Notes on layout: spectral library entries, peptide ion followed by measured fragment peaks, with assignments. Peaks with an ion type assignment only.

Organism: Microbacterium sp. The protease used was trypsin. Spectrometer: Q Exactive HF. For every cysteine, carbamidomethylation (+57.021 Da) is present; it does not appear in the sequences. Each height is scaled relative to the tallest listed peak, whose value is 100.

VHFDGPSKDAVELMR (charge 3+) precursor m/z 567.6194
(120.081) 66 [F immonium]
(175.119) 31 [y1]
(209.140) 19 [a2]
(237.135) 100 [b2]
(384.202) 10 [b3]
(419.244) 8 [y3]
(548.287) 33 [y4]
(556.255) 6 [b5]
(647.356) 11 [y5]
(718.393) 36 [y6]
(833.420) 63 [y7]
Confidence: 99%

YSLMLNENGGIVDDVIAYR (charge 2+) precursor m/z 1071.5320
(175.119) 80 [y1]
(217.137) 17 [internal-LM-CO]
(245.131) 15 [internal-LM]
(251.103) 25 [b2]
(332.165) 24 [internal-SLM]
(338.182) 51 [y2]
(346.176) 100 [b3-H2O]
(364.188) 85 [b3]
(409.220) 71 [y3]
(522.304) 20 [y4]
(621.369) 29 [y5]
(736.403) 25 [y6]
(851.423) 25 [y7]
(950.498) 60 [y8]
(1120.596) 23 [y10]
(1177.626) 48 [y11]
(1178.621) 68 [y11 M+1]
(1291.669) 65 [y12]
(1420.711) 24 [y13]
(1534.735) 55 [y14]
Confidence: 99%

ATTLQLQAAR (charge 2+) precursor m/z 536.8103
(84.045) 12 [Q-NH3 immonium]
(86.097) 100 [L/I immonium]
(112.087) 11 [R-NH3 immonium]
(145.097) 14 [a2]
(173.093) 11 [b2]
(175.120) 48 [y1]
(187.144) 14 [internal-TL-CO]
(215.141) 16 [internal-TL]
(256.130) 39 [b3-H2O]
(445.245) 12 [y4]
(558.335) 35 [y5]
(686.394) 54 [y6]
(799.483) 17 [y7]
Confidence: 99%